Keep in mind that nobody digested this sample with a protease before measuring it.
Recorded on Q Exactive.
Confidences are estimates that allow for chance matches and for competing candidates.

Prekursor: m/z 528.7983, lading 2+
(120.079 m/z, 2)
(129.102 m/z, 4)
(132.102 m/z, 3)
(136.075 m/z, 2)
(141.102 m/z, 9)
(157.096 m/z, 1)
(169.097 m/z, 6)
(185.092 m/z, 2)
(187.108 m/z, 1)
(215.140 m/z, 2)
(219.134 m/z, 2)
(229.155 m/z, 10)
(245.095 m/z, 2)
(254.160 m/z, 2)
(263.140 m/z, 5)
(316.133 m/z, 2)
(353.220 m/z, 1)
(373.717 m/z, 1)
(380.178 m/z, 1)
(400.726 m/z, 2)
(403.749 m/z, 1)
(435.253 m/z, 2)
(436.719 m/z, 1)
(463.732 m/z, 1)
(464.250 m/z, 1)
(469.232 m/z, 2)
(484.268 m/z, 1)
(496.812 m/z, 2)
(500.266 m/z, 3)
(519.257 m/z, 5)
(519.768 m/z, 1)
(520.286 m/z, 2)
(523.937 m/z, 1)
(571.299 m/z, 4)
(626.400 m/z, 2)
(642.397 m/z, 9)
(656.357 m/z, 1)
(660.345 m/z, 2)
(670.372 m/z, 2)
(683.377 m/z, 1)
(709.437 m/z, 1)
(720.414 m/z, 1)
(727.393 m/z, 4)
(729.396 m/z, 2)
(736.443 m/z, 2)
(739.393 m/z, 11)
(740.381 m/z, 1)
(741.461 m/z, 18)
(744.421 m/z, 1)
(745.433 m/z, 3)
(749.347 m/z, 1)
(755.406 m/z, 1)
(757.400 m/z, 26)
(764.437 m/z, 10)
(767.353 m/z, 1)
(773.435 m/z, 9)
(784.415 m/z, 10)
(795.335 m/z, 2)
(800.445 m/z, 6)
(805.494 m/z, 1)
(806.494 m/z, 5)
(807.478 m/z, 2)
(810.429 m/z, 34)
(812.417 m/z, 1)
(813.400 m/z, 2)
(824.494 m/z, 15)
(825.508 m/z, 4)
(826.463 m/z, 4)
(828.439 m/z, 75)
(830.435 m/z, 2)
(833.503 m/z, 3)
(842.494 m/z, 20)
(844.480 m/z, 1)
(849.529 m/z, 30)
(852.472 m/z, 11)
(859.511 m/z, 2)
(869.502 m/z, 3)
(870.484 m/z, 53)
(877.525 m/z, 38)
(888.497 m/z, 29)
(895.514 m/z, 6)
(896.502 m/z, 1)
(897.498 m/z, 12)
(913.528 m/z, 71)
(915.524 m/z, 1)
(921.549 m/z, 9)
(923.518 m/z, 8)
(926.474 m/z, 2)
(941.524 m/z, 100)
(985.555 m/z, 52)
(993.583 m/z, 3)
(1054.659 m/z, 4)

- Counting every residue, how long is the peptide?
  10 residues.

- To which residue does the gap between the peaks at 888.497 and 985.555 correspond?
  They sit 97.058 apart, and that matches proline (P) (residue mass 97.053).

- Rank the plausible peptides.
  1. APM[Oxidation]VRVGTLP (confidence 0.99)

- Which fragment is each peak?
  y2 = 229.155; y6 = 642.397; y7 = 741.461; y8 = 888.497; y9 = 985.555; b2 = 169.097; b3 = 316.133; b5 = 571.299; b6 = 670.372; b7 = 727.393; b8 = 828.439; b9 = 941.524; y8-CH4SO = 824.494; y8-H2O = 870.484; y9-CH4SO = 921.549; y9-H2O++ = 484.268; b8-CH4SO = 764.437; b8-H2O = 810.429; b9-CH4SO = 877.525; b9-H2O = 923.518; a2 = 141.102; a8 = 800.445; a9 = 913.528; precursor-NH3++ = 520.286; int VG-CO = 129.102; int VG = 157.096; int TL = 215.140; int PM[Oxidation] = 245.095; int PM[Oxidation]VR = 500.266; int PM[Oxidation]VRVG = 656.357